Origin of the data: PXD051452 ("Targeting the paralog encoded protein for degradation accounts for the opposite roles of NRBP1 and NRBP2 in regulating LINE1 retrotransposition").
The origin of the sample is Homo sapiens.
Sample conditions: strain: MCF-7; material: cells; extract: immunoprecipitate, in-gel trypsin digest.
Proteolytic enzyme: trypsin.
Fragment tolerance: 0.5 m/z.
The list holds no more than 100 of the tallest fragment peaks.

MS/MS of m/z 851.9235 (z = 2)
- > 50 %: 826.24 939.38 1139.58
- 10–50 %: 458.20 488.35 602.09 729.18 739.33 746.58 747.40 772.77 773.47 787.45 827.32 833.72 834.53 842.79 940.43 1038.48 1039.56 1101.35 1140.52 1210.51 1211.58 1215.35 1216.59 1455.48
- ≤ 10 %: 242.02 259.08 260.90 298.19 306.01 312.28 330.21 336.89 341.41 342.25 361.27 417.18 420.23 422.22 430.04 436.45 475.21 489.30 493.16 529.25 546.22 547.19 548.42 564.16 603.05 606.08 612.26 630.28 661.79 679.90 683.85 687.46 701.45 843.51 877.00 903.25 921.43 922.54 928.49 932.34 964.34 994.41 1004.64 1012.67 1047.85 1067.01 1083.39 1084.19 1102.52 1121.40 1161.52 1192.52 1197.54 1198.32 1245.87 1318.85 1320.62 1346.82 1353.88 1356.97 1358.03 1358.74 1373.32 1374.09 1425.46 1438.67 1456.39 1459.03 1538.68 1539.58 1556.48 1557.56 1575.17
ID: ASGNYATVISHNPE(me)TK (high, 85%)
Mods: methylation on E14 | Elemental formula: C73H115N21O26 | Error: +0.1 ppm | Bond coverage: 12 of 15 | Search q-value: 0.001 | Protein: Large ribosomal subunit protein uL2 (RPL8, P62917) | Organism: Homo sapiens
Annotated peaks: b4 330.21, b5-H2O 475.21, y4 488.35, y4 iso1 489.30, b5 493.16, b6-H2O 546.22, b6-NH3 547.19, b6 564.16, y5 602.09, y5 iso1 603.05, y12^2 687.46, y6 739.33, y14^2 772.77, y7 826.24, y7 iso1 827.32, parent-H2O^2 842.79, y8-H2O 921.43, y8 939.38, y8 iso1 940.43, b10 964.34, y9 1038.48, y9 iso1 1039.56, b11-H2O 1083.39, b11 1101.35, b11 iso1 1102.52, y10-H2O 1121.40, y10 1139.58, y10 iso1 1140.52, y11-H2O 1192.52, b12-H2O 1197.54, y11 1210.51, y11 iso1 1211.58, b12 1215.35, b14-NH3 1438.67, b14 1455.48, b14 iso1 1456.39, b15-H2O 1538.68, b15 1556.48, b15 iso1 1557.56